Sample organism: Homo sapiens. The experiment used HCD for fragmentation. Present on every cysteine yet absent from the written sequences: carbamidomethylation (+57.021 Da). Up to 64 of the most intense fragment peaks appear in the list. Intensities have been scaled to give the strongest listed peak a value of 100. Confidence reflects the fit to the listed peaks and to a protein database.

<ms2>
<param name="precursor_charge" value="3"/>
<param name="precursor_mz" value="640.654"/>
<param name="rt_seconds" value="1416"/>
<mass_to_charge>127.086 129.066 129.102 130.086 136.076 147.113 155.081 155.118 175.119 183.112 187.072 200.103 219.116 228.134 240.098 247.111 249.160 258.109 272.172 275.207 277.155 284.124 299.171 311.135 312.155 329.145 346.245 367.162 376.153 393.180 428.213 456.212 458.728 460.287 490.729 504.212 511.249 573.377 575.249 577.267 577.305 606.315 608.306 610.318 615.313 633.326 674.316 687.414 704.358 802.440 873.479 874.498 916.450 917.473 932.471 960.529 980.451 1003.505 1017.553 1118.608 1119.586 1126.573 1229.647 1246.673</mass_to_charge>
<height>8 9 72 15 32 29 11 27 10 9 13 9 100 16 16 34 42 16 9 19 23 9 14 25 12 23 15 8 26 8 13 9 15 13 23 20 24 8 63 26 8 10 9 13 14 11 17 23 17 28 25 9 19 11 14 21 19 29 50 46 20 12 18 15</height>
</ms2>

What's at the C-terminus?
Lysine, written K.

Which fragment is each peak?
147.113	y1 +K
275.207	y2 +K
346.245	y3 +A
460.287	y4 +N
573.377	y5 +L
687.414	y6 +N
802.440	y7 +D
873.479	y8 +A
247.111	b2 +M(+15.99)V
376.153	b3 +E
504.212	b4 +Q
575.249	b5 +A
674.316	b6 +V
129.102	y1-H2O
130.086	y1-NH3
615.313	y12-NH3++
183.112	b2-CH4SO
312.155	b3-CH4SO
511.249	b5-CH4SO
610.318	b6-CH4SO
219.116	a2
299.171	QAV internal
311.135	EQA-H2O internal
329.145	EQA internal
428.213	VEQA internal

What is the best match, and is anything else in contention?
M(+15.99)VEQAVQTGSADNLNAKK (secure, 99%)

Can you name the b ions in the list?
b2, b3, b4, b5 and b6.